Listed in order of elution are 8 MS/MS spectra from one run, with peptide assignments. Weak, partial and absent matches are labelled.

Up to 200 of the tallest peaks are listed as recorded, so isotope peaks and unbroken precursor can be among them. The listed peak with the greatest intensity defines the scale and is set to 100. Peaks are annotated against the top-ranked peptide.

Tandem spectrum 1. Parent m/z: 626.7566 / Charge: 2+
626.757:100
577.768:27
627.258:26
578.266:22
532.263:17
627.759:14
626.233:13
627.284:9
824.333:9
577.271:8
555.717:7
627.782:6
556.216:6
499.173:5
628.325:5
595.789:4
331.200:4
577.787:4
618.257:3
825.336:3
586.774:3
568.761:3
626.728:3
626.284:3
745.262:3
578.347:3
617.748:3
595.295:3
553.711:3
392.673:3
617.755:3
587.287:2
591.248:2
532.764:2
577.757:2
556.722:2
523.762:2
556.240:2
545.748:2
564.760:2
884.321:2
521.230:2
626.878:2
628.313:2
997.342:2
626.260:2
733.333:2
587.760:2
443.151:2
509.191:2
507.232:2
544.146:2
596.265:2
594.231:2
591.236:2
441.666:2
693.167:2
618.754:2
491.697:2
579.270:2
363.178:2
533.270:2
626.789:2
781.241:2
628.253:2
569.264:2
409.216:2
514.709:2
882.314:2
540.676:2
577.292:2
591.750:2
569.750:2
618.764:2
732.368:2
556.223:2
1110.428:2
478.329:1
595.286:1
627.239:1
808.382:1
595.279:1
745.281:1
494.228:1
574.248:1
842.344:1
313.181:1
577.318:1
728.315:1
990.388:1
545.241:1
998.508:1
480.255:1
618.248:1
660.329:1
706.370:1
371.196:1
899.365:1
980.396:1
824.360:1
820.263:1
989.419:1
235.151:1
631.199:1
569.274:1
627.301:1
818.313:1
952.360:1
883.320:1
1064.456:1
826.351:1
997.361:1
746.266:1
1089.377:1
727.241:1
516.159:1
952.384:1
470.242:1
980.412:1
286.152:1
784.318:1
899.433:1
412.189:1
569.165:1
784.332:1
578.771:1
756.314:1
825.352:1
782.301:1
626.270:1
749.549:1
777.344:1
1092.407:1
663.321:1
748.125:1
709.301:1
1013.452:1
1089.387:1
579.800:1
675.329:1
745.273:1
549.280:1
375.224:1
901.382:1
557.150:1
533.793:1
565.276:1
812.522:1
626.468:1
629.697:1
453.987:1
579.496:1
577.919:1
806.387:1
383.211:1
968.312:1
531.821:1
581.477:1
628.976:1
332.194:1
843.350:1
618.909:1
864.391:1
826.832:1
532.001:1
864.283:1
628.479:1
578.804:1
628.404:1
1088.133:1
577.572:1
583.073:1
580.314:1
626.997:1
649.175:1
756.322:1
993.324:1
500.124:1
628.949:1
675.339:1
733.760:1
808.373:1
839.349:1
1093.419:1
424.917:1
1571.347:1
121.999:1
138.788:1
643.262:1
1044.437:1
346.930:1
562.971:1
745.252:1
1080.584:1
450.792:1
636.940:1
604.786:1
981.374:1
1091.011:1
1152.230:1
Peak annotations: y3-H2O = 313.181 | y3 = 331.200 | b4 = 371.196 | y7-H3PO4++ = 392.673 | y7++ = 441.666 | y8++ = 499.173 | b10++ = 553.711 | y9++ = 555.717 | y9++ isotope = 556.216 | y9++ isotope = 556.223 | y9++ 2nd isotope = 556.722 | b6-H2O = 577.271 | p-H3PO4++ = 577.768 | p-H3PO4++ isotope = 578.266 | p-H3PO4++ 2nd isotope = 578.771 | y10++ = 591.236 | b6 = 595.286 | p-H2O++ = 617.748 | p-H2O++ isotope = 618.248 | p-H2O++ 2nd isotope = 618.754 | p++ = 626.757 | y6-H2O = 727.241 | y6 = 745.262 | y6 isotope = 746.266 | y7-H3PO4 = 784.332 | b8-H3PO4 = 824.333 | b8-H3PO4 isotope = 825.336 | y7 = 882.314 | y7 isotope = 883.320 | y8-H3PO4 = 899.365 | y8 = 997.342 | y9-H2O = 1092.407 | y9-H2O isotope = 1093.419 | y9 = 1110.428
Ranking:
1. AALDHSC[Carbamidomethyl]S[Phospho]PSK [good]
2. AALDHSC[Carbamidomethyl]SPS[Phospho]K [speculative]
These differ only in where the modification sits.
Formula: C47H78N15O21PS | Explained intensity: 45%

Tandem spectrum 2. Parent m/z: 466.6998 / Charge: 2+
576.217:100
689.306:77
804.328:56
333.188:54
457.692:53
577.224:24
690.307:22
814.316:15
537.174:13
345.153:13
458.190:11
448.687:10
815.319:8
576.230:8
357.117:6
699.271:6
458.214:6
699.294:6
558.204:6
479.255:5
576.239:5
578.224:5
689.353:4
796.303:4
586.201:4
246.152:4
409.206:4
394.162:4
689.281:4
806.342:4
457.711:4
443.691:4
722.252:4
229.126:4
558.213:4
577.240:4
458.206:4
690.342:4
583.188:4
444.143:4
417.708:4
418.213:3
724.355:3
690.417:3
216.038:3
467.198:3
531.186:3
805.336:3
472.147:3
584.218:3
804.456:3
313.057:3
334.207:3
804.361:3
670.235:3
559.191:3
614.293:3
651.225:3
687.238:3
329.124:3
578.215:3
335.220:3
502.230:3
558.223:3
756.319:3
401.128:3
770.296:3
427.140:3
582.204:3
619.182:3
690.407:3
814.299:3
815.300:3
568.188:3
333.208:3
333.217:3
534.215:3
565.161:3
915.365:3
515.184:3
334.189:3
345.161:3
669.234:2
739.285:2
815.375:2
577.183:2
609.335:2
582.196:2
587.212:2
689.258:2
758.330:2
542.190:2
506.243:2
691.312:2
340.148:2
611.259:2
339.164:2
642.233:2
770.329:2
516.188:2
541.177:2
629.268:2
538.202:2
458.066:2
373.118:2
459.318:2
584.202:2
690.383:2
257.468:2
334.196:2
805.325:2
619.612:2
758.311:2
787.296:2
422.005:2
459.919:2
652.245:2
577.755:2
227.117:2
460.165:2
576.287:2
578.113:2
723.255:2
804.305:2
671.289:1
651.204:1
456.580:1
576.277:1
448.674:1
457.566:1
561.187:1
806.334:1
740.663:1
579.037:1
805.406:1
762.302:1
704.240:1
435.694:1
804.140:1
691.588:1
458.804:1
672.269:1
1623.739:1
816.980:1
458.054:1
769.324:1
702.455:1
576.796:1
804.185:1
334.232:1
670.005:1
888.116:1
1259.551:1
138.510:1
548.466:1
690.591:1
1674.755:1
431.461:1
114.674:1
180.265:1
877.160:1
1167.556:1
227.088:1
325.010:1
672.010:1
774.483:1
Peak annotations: y2-NH3 = 229.126 | int(LY[Phospho]-CO) = 329.124 | y3 = 333.188 | y3 isotope = 334.189 | b3-H2O = 339.164 | b3-NH3 = 340.148 | y5++ = 345.153 | int(LY[Phospho]) = 357.117 | p-H3PO4++ = 417.708 | p-H3PO4++ isotope = 418.213 | p-H2O++ = 457.692 | int(DLY[Phospho]) = 472.147 | y4-H2O = 558.204 | y4-NH3 = 559.191 | y4 = 576.217 | b4-H2O = 582.196 | b5-H2O = 669.234 | y5-H2O = 671.289 | y5-NH3 = 672.269 | b5 = 687.238 | y5 = 689.306 | y5 isotope = 690.307 | y6-NH3 = 787.296 | y6 = 804.328 | y6 isotope = 805.325 | y6 2nd isotope = 806.334
Ranking:
1. QDLY[Phospho]SAR [firm]
Formula: C36H58N11O16P | Explained intensity: 52%

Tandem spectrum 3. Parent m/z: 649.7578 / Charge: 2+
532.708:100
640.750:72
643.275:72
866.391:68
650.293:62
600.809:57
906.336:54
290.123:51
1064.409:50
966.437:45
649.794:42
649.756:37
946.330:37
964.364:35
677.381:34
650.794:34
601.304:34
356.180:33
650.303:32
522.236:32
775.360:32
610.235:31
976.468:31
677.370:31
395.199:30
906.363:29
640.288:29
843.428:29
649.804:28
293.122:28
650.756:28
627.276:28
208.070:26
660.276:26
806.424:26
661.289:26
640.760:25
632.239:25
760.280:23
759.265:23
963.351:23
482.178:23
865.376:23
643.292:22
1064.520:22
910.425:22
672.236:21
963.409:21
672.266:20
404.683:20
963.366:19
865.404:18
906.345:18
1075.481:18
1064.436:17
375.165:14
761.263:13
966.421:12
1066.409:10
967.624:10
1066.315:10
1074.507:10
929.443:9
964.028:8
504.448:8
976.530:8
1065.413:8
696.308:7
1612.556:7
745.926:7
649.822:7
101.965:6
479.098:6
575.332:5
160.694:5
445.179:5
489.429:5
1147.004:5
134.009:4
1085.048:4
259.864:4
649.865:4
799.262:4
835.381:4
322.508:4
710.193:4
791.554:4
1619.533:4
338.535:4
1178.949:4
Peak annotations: b4-H2O = 375.165 | y7-H3PO4++ = 404.683 | y8++ = 482.178 | b5-H2O = 522.236 | y9++ = 532.708 | b6 = 627.276 | p-H2O++ = 640.750 | p++ = 649.756 | y6-H3PO4 = 661.289 | y5 = 672.236 | b7-H3PO4 = 696.308 | y6 = 759.265 | y8-H3PO4 = 865.376 | y7 = 906.336 | y8-NH3 = 946.330 | y8 = 963.351 | y9-H3PO4 = 966.421 | y9 = 1064.409 | y9 isotope = 1065.413 | y9 2nd isotope = 1066.409
Ranking:
1. AYTGFSS[Phospho]NSER [tentative]
2. AYTGFSSNS[Phospho]ER [tentative]
These differ only in where the modification sits.

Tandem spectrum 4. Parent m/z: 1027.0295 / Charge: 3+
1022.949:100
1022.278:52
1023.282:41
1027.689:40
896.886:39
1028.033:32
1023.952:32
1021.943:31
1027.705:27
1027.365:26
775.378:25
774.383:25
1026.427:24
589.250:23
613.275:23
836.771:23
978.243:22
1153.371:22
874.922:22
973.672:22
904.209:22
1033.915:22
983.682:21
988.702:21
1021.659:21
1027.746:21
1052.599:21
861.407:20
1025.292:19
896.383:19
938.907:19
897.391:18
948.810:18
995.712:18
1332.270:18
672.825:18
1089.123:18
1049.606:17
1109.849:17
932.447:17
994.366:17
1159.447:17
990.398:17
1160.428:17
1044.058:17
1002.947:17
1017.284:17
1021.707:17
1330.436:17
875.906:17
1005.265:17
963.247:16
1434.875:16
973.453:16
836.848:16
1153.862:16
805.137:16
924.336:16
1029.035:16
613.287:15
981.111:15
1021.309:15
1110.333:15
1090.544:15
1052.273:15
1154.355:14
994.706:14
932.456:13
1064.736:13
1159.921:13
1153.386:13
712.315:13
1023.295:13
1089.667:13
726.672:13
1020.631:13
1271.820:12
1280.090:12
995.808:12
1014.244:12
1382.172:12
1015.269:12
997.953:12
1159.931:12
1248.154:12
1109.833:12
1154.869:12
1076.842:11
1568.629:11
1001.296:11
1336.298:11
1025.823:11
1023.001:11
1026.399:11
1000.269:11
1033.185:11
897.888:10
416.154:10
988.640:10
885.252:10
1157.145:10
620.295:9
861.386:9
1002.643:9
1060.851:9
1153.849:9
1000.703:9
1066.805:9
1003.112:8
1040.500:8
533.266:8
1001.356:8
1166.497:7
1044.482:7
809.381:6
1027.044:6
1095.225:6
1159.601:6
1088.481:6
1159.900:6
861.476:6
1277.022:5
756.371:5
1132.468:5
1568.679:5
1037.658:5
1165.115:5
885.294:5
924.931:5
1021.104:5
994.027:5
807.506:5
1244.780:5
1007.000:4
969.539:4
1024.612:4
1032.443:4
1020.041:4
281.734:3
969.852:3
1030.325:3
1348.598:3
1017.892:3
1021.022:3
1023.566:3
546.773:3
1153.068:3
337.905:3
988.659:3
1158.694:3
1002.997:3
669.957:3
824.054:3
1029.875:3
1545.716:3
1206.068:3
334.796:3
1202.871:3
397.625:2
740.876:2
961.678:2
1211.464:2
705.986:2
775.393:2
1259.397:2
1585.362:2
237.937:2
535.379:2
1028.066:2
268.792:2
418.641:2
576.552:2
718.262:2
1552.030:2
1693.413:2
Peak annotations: b3 = 416.154 | y4 = 533.266 | y5 = 620.295 | y7-H2O = 756.371 | y7 = 774.383 | y7 isotope = 775.393 | y8 = 861.407 | y9 = 932.447 | p-H3PO4+++ = 994.366 | p-H3PO4+++ isotope = 994.706 | b16-NH3++ = 1001.296 | y17++ = 1001.356 | p-H2O+++ = 1021.022 | b18-H3PO4++ = 1060.851 | b18++ = 1109.833 | b18++ isotope = 1110.333 | b19++ = 1153.371
Ranking:
1. HDYDDSSEEQS[Phospho]AEDS[Phospho]YEASPGSETQR [speculative]
2. HDYDDSSEEQSAEDS[Phospho]Y[Phospho]EASPGSETQR [speculative]
3. HDYDDSSEEQS[Phospho]AEDSY[Phospho]EASPGSETQR [speculative]
4. HDYDDS[Phospho]SEEQSAEDSY[Phospho]EASPGSETQR [speculative]
These differ only in where the modification sits.

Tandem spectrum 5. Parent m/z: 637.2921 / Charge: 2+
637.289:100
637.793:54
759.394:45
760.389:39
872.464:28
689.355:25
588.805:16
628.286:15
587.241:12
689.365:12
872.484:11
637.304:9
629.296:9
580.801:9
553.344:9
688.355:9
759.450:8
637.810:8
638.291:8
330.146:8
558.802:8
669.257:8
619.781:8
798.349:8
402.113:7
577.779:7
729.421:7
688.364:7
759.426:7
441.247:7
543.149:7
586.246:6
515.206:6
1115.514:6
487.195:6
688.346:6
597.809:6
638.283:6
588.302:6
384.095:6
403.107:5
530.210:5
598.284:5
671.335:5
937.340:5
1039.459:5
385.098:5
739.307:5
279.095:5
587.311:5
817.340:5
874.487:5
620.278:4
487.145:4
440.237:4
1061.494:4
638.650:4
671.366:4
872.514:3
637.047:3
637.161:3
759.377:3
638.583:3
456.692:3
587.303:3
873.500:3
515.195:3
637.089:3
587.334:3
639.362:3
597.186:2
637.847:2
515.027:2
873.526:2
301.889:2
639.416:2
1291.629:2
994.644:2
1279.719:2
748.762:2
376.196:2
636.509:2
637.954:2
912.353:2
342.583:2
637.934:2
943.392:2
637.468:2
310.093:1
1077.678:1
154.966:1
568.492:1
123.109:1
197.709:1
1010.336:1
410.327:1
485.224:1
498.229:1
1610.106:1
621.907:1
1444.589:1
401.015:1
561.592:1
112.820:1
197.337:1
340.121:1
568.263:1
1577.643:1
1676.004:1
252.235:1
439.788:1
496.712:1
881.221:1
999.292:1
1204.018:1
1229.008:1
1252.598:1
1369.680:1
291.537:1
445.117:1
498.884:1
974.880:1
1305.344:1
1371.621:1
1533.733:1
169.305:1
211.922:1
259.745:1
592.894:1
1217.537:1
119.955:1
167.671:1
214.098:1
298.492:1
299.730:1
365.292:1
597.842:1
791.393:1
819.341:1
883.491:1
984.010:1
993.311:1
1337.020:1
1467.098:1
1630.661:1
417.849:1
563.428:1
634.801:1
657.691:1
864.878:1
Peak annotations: b3-H2O = 384.095 | b3 = 402.113 | y3 = 440.237 | a4 = 487.195 | b4 = 515.195 | y4 = 587.303 | p-H3PO4++ = 588.302 | p-H2O++ = 628.286 | p++ = 637.289 | p++ isotope = 637.793 | b6-H2O = 669.257 | y5-NH3 = 671.335 | y5 = 688.355 | y6 = 759.394 | y7 = 872.464 | y8 = 1115.514
Ranking:
1. GTY[Phospho]LATFHQR [firm]
Formula: C54H81N16O18P | Explained intensity: 38%

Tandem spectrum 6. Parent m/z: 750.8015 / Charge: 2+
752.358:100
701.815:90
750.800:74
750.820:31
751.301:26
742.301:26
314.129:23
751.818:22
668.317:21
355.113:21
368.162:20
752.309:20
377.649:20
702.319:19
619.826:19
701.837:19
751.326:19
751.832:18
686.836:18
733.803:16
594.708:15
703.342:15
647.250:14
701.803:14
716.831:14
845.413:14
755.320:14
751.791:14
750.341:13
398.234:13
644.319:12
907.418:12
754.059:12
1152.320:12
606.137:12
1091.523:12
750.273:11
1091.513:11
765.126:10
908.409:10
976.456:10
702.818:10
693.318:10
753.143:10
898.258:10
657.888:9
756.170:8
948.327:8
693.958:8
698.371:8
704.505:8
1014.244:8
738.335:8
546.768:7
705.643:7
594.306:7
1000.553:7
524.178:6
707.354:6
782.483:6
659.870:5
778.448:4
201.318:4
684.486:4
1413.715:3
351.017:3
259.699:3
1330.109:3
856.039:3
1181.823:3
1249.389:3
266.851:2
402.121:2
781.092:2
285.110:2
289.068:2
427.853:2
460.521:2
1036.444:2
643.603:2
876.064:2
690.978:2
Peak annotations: b3 = 355.113 | y7-H3PO4++ = 368.162 | y4 = 398.234 | b6 = 668.317 | p-H3PO4++ = 701.815 | p-H3PO4++ isotope = 702.319 | p-H3PO4++ 2nd isotope = 702.818 | p-NH3++ = 742.301 | p++ = 750.800 | p++ isotope = 751.301
Ranking:
1. HC[Carbamidomethyl]GLSLS[Phospho]ST[Phospho]PPGK [speculative]
2. HC[Carbamidomethyl]GLSLSS[Phospho]T[Phospho]PPGK [speculative]
3. HC[Carbamidomethyl]GLSLS[Phospho]S[Phospho]TPPGK [speculative]
These differ only in where the modification sits.

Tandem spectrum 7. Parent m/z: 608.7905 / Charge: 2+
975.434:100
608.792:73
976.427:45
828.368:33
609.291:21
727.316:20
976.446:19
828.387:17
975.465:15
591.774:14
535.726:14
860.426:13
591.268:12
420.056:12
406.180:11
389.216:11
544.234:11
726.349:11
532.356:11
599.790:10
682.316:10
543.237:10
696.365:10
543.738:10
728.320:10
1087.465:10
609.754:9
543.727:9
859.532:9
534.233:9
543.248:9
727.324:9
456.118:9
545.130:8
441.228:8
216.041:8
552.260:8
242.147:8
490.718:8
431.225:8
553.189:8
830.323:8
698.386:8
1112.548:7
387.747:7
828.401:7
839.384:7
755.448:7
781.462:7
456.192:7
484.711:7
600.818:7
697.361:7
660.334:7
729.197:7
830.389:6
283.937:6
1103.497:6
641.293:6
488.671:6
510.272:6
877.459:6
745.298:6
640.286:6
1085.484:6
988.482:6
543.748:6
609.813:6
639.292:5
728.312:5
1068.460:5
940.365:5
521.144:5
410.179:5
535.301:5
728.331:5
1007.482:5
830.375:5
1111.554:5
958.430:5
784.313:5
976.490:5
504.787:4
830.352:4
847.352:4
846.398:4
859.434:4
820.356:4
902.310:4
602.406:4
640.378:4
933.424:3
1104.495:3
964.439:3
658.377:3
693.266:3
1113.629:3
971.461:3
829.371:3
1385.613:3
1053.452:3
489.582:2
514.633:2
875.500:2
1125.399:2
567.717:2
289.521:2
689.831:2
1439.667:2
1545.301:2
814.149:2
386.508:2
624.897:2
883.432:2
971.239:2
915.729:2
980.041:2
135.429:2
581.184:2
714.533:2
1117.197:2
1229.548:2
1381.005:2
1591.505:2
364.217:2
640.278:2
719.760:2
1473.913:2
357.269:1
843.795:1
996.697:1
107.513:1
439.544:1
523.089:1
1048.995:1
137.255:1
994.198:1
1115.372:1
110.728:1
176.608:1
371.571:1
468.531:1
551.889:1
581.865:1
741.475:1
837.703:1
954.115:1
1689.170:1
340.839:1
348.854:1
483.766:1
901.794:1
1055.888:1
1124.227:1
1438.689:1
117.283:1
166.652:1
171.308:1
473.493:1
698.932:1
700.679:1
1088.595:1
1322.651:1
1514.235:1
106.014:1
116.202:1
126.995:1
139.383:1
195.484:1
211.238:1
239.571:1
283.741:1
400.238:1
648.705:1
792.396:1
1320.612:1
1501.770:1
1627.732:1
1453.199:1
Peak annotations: imm. Y(ph) = 216.041 | b2 = 242.147 | b3 = 389.216 | y6-NH3++ = 406.180 | y8-H2O++ = 543.248 | y8-NH3++ = 543.727 | y8-H2O++ isotope = 543.748 | y8-NH3++ isotope = 544.234 | y8++ = 552.260 | p-H2O++ = 599.790 | p++ = 608.792 | p++ isotope = 609.291 | y4 = 640.286 | y5 = 727.316 | y5 isotope = 728.320 | y6 = 828.368 | y6 isotope = 829.371 | b7 = 933.424 | y7 = 975.434 | y7 isotope = 976.446 | b8-NH3 = 1053.452 | y8-H2O = 1085.484 | y8 = 1103.497 | y8 isotope = 1104.495
Ranking:
1. IQFTSLY[Phospho]HK [firm]
Formula: C54H82N13O17P | Explained intensity: 37%

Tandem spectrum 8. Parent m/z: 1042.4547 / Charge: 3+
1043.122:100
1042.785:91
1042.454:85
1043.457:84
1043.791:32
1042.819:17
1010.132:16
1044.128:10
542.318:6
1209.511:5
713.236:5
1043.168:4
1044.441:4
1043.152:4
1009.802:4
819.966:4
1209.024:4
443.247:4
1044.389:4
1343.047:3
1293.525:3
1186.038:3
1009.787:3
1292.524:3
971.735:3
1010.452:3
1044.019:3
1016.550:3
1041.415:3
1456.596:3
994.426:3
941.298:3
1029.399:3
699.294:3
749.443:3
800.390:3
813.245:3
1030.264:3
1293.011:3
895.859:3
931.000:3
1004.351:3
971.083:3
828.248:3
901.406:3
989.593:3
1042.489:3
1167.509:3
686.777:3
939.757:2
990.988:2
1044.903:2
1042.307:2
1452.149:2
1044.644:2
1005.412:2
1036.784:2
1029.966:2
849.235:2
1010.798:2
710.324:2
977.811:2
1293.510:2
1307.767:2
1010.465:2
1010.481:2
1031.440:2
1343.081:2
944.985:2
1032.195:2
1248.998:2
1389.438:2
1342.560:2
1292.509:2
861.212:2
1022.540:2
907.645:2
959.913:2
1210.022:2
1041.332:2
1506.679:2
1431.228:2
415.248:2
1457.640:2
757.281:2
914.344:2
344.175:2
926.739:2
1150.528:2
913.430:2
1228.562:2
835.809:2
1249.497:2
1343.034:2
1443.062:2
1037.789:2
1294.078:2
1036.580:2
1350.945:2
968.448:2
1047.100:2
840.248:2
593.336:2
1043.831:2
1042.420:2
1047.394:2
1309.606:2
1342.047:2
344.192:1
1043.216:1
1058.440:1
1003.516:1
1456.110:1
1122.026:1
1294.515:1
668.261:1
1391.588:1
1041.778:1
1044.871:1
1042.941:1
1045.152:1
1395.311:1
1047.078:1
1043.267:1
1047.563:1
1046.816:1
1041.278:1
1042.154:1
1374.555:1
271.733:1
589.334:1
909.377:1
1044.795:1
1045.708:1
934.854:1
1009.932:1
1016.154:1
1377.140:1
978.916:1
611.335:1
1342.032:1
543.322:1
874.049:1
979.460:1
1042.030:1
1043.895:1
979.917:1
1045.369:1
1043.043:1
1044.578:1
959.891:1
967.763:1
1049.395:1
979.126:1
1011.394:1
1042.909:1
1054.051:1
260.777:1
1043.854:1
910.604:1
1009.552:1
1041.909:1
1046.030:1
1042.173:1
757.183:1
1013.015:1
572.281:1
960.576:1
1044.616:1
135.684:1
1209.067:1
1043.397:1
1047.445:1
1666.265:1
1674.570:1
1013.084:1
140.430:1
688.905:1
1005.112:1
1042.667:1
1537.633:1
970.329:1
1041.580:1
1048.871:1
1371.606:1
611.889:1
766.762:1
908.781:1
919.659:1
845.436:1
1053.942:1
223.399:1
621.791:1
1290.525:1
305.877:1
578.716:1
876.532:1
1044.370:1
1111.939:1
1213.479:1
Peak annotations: b3 = 344.175 | b4 = 443.247 | b5 = 542.318 | b5 isotope = 543.322 | b6-H2O = 611.335 | p-H3PO4+++ = 1009.787 | y8-H2O = 1029.399 | b20-NH3++ = 1031.440 | p-NH3+++ = 1036.784 | p+++ = 1042.454 | p+++ isotope = 1042.785 | y8 = 1047.394 | y18++ = 1049.395 | y22++ = 1248.998 | y22++ isotope = 1249.497 | y23++ = 1292.524 | y24++ = 1342.047 | y25++ = 1391.588 | y26++ = 1456.110
Ranking:
1. TLEVVSPSQSVTGSAGHTPY[Phospho]Y[Phospho]QSPTDEK [speculative]
2. TLEVVS[Phospho]PSQSVTGSAGHTPYY[Phospho]QSPTDEK [speculative]
These differ only in where the modification sits.

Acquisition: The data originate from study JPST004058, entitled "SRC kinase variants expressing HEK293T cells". Sample source (organism): Homo sapiens. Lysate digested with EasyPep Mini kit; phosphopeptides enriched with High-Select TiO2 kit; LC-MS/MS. Sample details: strain: HEK293T; material: cell lysate; extract: TiO2 phosphopeptide enrichment. Proteins were digested with trypsin.